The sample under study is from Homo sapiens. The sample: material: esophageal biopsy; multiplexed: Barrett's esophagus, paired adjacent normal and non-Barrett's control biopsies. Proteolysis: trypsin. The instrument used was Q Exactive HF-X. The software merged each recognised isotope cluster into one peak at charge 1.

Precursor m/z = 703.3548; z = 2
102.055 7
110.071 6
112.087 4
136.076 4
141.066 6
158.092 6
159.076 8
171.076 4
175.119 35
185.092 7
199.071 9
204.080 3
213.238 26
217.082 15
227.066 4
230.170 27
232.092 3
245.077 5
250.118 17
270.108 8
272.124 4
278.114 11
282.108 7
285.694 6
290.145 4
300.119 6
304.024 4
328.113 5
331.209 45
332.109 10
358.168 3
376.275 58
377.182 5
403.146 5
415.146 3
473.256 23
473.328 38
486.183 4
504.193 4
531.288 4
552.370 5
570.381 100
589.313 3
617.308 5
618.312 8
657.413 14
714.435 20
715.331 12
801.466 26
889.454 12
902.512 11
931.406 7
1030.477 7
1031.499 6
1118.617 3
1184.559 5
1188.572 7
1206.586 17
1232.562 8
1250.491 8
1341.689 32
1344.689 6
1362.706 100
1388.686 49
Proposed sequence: ASEDTTSGSPPK[+229.1629] (confidence 0.99)
PTMs: a TMT 6/10/11-plex tag on K12
Formula: C55[13C]4H97N14[15N]O24
Calculated monoisotopic mass: 1404.6935 Da
Precursor error: +1.1 ppm
Share of listed intensity explained: 38%
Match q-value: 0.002
Taxon: Homo sapiens
Order taken from the database: A1-S2, E3-D4
Explained peaks: 102.055 [immonium E], 141.066 [b2-18], 159.076 [b2], 230.170 [intact tag], 232.092 [internal SGS], 270.108 [b3-18], 332.109 [internal SED], 376.275 [y1], 403.146 [b4], 473.328 [y2], 486.183 [b5-18], 504.193 [b5], 552.370 [y3-18], 570.381 [y3], 657.413 [y4], 714.435 [y5], 801.466 [y6], 902.512 [y7]